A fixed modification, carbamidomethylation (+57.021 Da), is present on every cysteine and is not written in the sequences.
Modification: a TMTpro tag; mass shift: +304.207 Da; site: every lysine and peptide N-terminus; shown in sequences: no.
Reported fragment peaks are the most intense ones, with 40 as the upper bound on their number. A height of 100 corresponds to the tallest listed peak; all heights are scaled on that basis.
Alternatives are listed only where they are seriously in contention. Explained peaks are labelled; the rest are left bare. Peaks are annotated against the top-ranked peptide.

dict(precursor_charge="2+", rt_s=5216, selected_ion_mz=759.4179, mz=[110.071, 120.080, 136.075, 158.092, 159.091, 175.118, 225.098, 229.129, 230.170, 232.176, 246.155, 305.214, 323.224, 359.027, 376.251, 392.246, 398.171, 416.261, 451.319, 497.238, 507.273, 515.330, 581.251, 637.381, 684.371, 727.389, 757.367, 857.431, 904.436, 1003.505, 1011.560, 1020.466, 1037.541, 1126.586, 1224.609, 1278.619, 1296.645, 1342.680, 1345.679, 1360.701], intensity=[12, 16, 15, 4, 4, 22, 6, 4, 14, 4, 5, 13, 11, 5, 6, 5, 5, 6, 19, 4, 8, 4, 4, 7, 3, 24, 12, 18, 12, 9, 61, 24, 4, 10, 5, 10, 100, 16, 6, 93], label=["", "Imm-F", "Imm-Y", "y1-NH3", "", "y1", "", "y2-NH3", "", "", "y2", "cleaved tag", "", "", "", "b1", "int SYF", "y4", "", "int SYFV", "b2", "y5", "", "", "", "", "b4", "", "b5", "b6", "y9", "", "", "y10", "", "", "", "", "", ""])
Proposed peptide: SN[Deamidated]SYFVVAVAR - 0.99
Monoisotopic mass: 1516.8210 Da
Error: +0.1 ppm
Explained intensity: 35%
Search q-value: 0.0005

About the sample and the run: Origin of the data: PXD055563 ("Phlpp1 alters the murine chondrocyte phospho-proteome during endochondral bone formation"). Organism of origin: Mus musculus. Conditions of this sample: material: chondrocytes; extract: total protein (unenriched); fraction: 06. The proteins had been digested by trypsin. Source instrument: Orbitrap Fusion Lumos.